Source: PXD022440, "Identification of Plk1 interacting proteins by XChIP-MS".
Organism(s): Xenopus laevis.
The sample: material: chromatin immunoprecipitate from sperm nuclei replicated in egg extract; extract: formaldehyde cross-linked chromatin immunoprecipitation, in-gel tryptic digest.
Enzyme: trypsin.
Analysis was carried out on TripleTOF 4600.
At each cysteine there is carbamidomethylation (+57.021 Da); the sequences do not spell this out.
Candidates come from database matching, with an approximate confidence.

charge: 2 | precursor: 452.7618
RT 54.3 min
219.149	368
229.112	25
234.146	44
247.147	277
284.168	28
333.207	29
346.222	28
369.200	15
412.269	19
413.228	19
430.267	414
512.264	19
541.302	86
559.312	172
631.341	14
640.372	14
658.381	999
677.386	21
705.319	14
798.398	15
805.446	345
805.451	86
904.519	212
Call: VFVEPVSK (confidence 99%)
Matched intensity: 90%
Bonds covered: 5 of 7
Neutral mass: 903.509 Da
Fragment matches:
658.381,y6
430.267,y4
219.149,a2
805.446,y7
247.147,b2
904.519,parent
559.312,y5
541.302,y5-H2O
234.146,y2
640.372,y6-H2O